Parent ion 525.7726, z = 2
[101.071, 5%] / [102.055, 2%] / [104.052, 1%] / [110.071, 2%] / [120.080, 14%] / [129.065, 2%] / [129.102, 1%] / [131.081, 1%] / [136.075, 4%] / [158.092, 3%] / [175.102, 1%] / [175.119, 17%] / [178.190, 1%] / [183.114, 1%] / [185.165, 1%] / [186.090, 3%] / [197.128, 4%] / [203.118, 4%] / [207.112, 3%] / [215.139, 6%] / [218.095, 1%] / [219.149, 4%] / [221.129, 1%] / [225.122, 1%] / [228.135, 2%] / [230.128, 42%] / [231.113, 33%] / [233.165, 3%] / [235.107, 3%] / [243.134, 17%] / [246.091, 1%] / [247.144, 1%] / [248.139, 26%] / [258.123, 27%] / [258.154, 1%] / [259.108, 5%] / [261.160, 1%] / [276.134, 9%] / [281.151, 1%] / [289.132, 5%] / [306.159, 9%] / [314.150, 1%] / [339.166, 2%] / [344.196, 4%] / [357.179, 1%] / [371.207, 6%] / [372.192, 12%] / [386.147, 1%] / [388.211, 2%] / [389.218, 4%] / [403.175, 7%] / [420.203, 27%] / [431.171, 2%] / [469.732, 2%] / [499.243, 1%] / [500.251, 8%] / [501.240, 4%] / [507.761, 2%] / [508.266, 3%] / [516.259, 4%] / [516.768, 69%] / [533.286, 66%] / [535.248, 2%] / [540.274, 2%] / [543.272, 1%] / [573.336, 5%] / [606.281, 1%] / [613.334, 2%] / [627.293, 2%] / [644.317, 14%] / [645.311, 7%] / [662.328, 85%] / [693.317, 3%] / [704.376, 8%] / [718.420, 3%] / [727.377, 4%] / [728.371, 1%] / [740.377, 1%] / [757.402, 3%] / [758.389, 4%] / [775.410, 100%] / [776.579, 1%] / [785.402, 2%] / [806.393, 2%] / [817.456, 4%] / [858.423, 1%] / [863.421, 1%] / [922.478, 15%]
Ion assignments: y(1) +R (175.119), y(2) +M (306.159), y(3) +N (420.203), y(4) +L (533.286), y(5) +E (662.328), y(6) +L (775.410), y(6)^2+ (388.211), y(7) +F (922.478), b(2) +QF (276.134), b(3) +L (389.218), y(1)-NH3 (158.092), y(2)-NH3 (289.132), y(3)-NH3 (403.175), y(4)-NH3 (516.259), y(5)-H2O (644.317), y(6)-H2O (757.402), y(6)-NH3 (758.389), b(2)-H2O (258.123), b(2)-NH3 (259.108), b(3)-H2O (371.207), b(3)-NH3 (372.192), b(4)-H2O (500.251), b(5)-H2O (613.334), b(6)-H2O (727.377), b(7)-H2O (858.423), a(1) (101.071), a(2) (248.139), p-H2O^2+ (516.768), internal LE-CO (215.139), internal NM-CO (218.095), internal LE-H2O (225.122), internal LN (228.135), internal FL-CO (233.165), internal LE (243.134), internal NM (246.091), internal FL (261.160), internal ELN-H2O (339.166), internal ELN (357.179), imm E (102.055), imm M (104.052), imm F (120.080)
ID: QFLELNMR (prob. 99%)
Modified residues: none; Molecular formula: C46H75N13O13S; Mass error: -2.0 ppm; Explained intensity: 76%; From protein: Guanine nucleotide-binding protein G(t) subunit alpha-1 (GNAT1, P11488); Protein positions: 302-309; Neutral mass: 1049.531 Da; Termini: one end was not made by the enzyme; Order taken from the database: none

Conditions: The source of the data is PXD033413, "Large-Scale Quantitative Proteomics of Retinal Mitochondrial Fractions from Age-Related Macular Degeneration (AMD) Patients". The sample analysed here came from Homo sapiens. Sample conditions: material: retinal pigment epithelium, organelle-enriched fraction; clinical group: early AMD (Minnesota Grading System stage 2). Protease: trypsin. The mass spectrometer was Orbitrap Fusion Lumos.